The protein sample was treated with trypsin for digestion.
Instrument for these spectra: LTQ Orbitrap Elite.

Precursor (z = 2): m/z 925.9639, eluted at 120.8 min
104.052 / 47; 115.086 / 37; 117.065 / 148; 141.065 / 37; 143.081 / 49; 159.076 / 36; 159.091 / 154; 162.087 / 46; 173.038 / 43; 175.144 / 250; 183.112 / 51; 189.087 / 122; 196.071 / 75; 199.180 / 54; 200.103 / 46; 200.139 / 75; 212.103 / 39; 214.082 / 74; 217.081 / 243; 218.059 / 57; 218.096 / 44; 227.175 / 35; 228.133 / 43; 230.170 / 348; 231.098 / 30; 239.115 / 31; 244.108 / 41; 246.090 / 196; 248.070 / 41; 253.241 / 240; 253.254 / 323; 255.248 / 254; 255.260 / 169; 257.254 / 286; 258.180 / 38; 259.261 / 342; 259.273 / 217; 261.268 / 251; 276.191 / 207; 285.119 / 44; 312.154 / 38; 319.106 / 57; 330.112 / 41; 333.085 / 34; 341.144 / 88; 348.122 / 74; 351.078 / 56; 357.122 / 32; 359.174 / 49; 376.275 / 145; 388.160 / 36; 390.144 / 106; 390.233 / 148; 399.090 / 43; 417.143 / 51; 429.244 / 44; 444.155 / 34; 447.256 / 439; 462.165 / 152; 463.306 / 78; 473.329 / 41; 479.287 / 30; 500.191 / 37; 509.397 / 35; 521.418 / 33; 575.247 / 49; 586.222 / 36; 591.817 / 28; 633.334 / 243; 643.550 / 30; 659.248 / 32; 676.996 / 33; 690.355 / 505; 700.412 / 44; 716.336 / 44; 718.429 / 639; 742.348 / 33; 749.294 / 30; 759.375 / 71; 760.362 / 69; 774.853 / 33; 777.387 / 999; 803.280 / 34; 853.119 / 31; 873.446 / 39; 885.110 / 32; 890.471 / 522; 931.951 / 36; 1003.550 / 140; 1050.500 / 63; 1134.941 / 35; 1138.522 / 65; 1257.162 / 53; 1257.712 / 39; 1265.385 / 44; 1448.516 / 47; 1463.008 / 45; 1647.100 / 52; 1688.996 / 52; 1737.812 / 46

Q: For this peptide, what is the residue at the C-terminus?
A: K, that is, lysine.

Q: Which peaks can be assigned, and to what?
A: y_1 at 376.28; y_2 at 463.31; y_5 at 718.43; y_7 at 890.47; y_8 at 1050.50; b_2 at 217.08; b_3 at 348.12; b_4 at 462.17; b_5 at 575.25; y_5-H2O at 700.41; y_7-NH3 at 873.45; b_3-H2O at 330.11; b_4-H2O at 444.16; a_2 at 189.09; internal C[+57.0215]GD at 333.09; internal MNI at 359.17; immonium M at 104.05; tag ion at 230.17

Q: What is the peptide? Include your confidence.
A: SEMNILLC[+57.0215]GDPGTSK[+229.1629]
Confidence in the match: high